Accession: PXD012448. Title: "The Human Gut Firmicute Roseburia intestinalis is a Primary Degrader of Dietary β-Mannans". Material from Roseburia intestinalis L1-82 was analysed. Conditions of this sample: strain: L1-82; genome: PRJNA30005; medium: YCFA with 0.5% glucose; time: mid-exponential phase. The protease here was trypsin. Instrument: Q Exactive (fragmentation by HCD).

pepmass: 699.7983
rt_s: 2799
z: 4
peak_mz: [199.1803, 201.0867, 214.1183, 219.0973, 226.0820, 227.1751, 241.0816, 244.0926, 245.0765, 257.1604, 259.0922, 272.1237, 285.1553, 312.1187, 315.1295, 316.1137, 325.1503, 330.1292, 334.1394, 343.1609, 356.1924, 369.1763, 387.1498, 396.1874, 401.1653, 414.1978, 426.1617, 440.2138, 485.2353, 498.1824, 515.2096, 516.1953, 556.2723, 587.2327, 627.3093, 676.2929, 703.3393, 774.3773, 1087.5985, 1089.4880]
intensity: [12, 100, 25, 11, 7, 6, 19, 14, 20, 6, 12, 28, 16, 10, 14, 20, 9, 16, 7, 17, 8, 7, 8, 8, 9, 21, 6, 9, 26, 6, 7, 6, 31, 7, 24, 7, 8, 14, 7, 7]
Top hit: AAAAEAAAFADEAAEAEDSTAENEAAEEA, strong
Elemental formula: C113H170N30O53; Bond coverage: 9 of 28; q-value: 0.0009; Protein match: DUF1490 domain-containing protein (RIL182_02337, C7GCS8); Position in protein: 79-107; Taxon: Roseburia intestinalis; Precursor neutral mass: 2795.164 Da; Stretches of unproven order: A10-E12, A13-E27, E28-A29
What each peak is: 201.0867: y2-H2O | 556.2723: b7 | 272.1237: internal AAE | 485.2353: b6 | 214.1183: b3 | 627.3093: b8 | 414.1978: b5 | 316.1137: internal ADE | 245.0765: internal DE | 241.0816: internal EE-H2O | 343.1609: internal AAAE | 285.1553: b4 | 330.1292: y3-H2O | 244.0926: internal EN | 774.3773: b9 | 315.1295: internal AEN | 259.0922: internal EE | 219.0973: y2 | 401.1653: y4-H2O | 396.1874: b5-H2O | 387.1498: internal ADEA | 1089.4880: b12 | 334.1394: internal FAD | 226.0820: internal EN-H2O | 257.1604: a4